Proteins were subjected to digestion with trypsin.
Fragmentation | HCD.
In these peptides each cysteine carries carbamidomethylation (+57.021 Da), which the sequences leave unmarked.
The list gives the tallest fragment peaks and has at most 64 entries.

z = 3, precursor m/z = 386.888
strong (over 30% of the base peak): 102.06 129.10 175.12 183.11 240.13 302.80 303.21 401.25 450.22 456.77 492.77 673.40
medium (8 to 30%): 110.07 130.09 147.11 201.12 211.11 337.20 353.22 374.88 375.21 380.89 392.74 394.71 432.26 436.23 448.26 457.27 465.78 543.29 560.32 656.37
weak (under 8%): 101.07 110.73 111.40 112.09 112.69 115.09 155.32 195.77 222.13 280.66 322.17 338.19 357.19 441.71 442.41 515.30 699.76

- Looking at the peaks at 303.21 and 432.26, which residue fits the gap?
  The gap is 129.05, which matches glutamate (E), residue mass 129.04.

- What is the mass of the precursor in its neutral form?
  Neutral mass = 3 × (m/z − 1.00728) = 1157.642 Da.

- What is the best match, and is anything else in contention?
  EVEKLQEKR 0.99

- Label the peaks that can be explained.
  101.07 -> Q immonium, 102.06 -> a1, 112.09 -> R-NH3 immonium, 175.12 -> y1, 201.12 -> a2, 211.11 -> b2-H2O, 280.66 -> y4^2+, 303.21 -> y2, 337.20 -> y5^2+, 380.89 -> parent-H2O^3+, 392.74 -> y6-NH3^2+, 401.25 -> y6^2+, 432.26 -> y3, 456.77 -> y7-H2O^2+, 465.78 -> y7^2+, 492.77 -> b8^2+, 543.29 -> y4-NH3, 560.32 -> y4, 656.37 -> y5-NH3, 673.40 -> y5

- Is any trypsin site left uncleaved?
  Yes: after K4 and K8 (2 in all).